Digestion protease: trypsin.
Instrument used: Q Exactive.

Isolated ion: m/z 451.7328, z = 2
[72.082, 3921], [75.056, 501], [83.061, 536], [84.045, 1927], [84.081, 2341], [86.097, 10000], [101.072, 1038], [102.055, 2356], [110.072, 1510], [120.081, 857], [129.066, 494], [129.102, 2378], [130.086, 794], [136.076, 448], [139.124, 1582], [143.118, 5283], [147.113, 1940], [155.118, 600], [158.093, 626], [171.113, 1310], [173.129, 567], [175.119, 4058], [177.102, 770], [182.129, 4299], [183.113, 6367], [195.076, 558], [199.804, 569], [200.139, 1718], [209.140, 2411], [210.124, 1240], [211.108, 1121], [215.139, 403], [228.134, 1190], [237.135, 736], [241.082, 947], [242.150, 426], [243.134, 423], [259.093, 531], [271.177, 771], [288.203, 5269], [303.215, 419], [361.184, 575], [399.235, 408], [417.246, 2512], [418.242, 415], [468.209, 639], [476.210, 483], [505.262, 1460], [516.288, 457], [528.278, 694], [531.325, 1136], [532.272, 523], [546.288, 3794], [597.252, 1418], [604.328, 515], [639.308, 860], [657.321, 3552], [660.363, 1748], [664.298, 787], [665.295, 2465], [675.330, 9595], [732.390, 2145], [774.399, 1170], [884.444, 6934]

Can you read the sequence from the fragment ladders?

Precursor at m/z 451.7328 and 2+, hence neutral mass 901.451 Da.

y series | from C-terminus | start H2O + H+ (19.018):
y1 175.119: +156.101 = R
y2 288.203: +113.084 = L/I
y3 417.246: +129.043 = E
y4 546.288: +129.042 = E
y5 675.330: +129.042 = E
y6 774.399: +99.069 = V
What remains between the final y ion and the whole peptide (MH+)? 128.06 = Q

Sequence matched: QVEEEIR (theoretical mass 901.451 Da). Note that the steps do not separate L from I.

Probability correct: 0.99
Peak annotations: 86.097 is L/I immonium | 675.330 is y5 | 288.203 is y2 | 175.119 is y1 | 72.082 is V immonium | 546.288 is y4 | 657.321 is y5-H2O | 417.246 is y3 | 102.055 is E immonium | 84.045 is E-H2O immonium | 200.139 is a2 | 597.252 is b5-H2O | 210.124 is b2-H2O | 228.134 is b2 | 774.399 is y6 | 211.108 is b2-NH3 | 101.072 is a1 | 241.082 is int(EE-H2O) | 271.177 is y2-NH3 | 528.278 is y4-H2O | 468.209 is b4-H2O | 158.093 is y1-NH3 | 259.093 is int(EE) | 243.134 is int(EI) | 399.235 is y3-H2O | 215.139 is int(EI-CO)